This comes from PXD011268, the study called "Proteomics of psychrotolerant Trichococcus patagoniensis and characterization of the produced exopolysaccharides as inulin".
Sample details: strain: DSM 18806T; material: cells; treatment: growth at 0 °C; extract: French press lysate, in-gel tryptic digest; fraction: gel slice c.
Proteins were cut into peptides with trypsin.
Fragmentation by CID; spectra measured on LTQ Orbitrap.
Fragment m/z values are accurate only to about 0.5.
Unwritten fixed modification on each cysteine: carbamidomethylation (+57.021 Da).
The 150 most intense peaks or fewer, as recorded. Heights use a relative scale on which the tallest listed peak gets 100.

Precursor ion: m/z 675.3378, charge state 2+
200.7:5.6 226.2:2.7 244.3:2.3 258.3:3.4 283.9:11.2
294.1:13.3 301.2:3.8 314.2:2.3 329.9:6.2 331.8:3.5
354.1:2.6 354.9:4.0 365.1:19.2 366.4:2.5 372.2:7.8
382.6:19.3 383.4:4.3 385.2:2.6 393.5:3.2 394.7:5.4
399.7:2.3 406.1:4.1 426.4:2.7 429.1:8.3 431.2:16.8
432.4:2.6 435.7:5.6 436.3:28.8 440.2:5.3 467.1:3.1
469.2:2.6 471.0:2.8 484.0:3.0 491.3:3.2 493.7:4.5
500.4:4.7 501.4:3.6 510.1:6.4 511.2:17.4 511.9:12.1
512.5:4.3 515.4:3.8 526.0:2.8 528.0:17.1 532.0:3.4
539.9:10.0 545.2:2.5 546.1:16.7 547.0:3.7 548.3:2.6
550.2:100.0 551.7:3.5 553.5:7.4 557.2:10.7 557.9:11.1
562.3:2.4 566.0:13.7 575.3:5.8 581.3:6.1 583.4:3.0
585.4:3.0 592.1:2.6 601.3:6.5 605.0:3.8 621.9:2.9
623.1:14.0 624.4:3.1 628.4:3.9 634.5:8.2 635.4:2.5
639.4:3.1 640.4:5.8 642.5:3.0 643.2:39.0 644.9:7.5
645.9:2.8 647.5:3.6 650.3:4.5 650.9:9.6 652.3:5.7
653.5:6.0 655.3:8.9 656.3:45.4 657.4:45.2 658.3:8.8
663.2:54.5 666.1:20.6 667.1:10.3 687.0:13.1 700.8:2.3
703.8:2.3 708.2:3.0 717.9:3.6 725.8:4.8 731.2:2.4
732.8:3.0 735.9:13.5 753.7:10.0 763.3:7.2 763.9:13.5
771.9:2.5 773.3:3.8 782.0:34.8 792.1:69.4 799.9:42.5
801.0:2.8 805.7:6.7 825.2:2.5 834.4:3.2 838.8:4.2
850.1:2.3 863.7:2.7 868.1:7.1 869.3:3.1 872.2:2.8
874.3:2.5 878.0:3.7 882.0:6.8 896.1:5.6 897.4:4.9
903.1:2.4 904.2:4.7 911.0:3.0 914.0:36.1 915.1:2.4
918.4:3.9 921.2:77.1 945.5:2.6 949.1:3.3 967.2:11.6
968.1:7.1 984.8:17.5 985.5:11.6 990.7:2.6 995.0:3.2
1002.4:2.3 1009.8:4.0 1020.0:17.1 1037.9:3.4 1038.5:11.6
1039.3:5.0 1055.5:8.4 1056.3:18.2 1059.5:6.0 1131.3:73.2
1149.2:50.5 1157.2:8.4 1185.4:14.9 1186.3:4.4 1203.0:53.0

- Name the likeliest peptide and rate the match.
  TVT(fo)VEEINAAM(ox)K
Certainty: 0.90

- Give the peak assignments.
  m/z 550.2: y5
m/z 921.2: y8
m/z 792.1: y7
m/z 663.2: y6
m/z 1149.2: y10
m/z 436.3: y4
m/z 666.1: prec-18^2+
m/z 365.1: y3
m/z 1056.3: b10
m/z 1185.4: b11-18
m/z 294.1: y2
m/z 687.0: b6
m/z 985.5: b9
m/z 1038.5: b10-18
m/z 967.2: b9-18
m/z 557.9: b5
m/z 539.9: b5-18
m/z 429.1: b4
m/z 968.1: b9-18 isotope

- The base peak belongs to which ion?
  Assignment for m/z 550.2: y5, i.e. the last 5 residues (NAAMK), charge 1+.